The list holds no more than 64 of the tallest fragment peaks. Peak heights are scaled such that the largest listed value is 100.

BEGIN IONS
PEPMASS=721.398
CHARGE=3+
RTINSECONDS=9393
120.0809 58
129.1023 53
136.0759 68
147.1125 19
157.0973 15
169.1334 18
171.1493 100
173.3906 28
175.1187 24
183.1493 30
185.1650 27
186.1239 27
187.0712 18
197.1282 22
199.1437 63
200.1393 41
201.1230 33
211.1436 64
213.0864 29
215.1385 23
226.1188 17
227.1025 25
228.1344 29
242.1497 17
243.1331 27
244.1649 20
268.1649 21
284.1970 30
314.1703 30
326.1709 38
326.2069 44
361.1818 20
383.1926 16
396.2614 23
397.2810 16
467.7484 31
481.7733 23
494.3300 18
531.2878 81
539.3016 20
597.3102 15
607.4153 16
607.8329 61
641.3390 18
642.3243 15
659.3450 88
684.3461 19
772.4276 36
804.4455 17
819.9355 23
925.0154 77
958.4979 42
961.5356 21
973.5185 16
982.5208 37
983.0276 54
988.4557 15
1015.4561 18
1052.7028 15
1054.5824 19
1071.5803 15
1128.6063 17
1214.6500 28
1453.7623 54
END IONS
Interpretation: VVDPLGKPIDGLGEIQGIEGR (prob. 0.50); VVDPLGKPLDGLGEIQGIEGR (prob. 0.50)
Mass alone cannot separate the I and L versions.
Measured neutral mass: 2161.172 Da
Fragment ions for the leading candidate:
171.1493 → a2
175.1187 → y1
199.1437 → b2
228.1344 → GLG internal
268.1649 → PLG internal
314.1703 → b3
326.1709 → DPL internal
361.1818 → y3
383.1926 → DPLG internal
396.2614 → PLGK internal
531.2878 → y5
641.3390 → y6-H2O
642.3243 → y6-NH3
659.3450 → y6
772.4276 → y7
819.9355 → y16++
925.0154 → y18++
958.4979 → y9
973.5185 → y19-H2O++
982.5208 → y19++
983.0276 → y19++ M+1
1071.5803 → y10
1128.6063 → y11
1453.7623 → y14

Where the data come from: Experimental condition: organism: human gut microbiota; material: fecal microbes (stool). Digestion protease: trypsin. How were the spectra acquired? On Orbitrap Fusion, using HCD.